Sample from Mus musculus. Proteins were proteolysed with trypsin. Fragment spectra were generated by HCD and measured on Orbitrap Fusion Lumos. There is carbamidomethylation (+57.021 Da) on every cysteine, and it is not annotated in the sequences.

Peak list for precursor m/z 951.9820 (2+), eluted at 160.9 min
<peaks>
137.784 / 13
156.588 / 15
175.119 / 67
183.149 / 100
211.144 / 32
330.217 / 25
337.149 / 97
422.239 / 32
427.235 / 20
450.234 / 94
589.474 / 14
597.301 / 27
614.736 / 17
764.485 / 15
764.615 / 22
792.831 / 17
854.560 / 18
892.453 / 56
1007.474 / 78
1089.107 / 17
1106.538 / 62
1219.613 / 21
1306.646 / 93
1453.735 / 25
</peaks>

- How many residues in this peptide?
  16 amino acid residues.

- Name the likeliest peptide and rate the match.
  [Gln->pyro-Glu]-QQPLFSLVDFEQVVDR
Match probability: 0.99

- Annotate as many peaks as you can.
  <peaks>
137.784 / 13 [unknown]
156.588 / 15 [unknown]
175.119 / 67 [y1]
183.149 / 100 [int PL-CO]
211.144 / 32 [int PL]
330.217 / 25 [unknown]
337.149 / 97 [b3]
422.239 / 32 [a4]
427.235 / 20 [unknown]
450.234 / 94 [b4]
589.474 / 14 [unknown]
597.301 / 27 [b5]
614.736 / 17 [unknown]
764.485 / 15 [unknown]
764.615 / 22 [unknown]
792.831 / 17 [unknown]
854.560 / 18 [unknown]
892.453 / 56 [y7]
1007.474 / 78 [y8]
1089.107 / 17 [unknown]
1106.538 / 62 [y9]
1219.613 / 21 [y10]
1306.646 / 93 [y11]
1453.735 / 25 [y12]
</peaks>

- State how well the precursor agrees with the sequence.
  We calculate m/z 951.9834, so the error is -1.5 ppm.